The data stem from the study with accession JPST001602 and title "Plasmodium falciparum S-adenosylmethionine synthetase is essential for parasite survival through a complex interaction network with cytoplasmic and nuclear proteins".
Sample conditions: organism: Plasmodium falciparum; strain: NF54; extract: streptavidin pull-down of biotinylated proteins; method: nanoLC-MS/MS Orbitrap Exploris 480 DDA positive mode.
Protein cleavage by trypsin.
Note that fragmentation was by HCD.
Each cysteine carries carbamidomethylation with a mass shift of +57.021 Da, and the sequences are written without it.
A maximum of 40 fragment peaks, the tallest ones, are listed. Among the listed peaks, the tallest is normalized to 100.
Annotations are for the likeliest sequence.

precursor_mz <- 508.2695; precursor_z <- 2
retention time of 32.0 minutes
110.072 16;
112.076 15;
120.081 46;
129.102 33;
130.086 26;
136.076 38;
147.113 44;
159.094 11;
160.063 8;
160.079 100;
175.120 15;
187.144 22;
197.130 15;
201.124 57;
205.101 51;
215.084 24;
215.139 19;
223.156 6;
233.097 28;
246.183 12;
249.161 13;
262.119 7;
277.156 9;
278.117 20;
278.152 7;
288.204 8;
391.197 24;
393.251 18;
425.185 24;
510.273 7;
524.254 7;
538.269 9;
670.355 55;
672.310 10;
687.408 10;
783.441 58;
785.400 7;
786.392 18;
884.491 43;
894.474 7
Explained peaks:
  120.081 Imm-F
  129.102 y1-H2O
  130.086 y1-NH3
  136.076 Imm-Y
  147.113 y1
  187.144 internal TL-CO
  197.130 internal TL-H2O
  205.101 a2
  215.084 b2-H2O
  215.139 internal TL
  233.097 b2
  246.183 y2
  249.161 internal LY-CO
  262.119 internal NF
  277.156 internal LY
  278.117 internal YN
  391.197 internal LYN
  393.251 y3
  425.185 internal YNF
  524.254 internal YNFV
  538.269 internal LYNF
  670.355 y5
  783.441 y6
  884.491 y7
ID: MTLYNFVK (confident)
Modifications: none
Explained intensity: 68%
Measured neutral mass: 1014.524 Da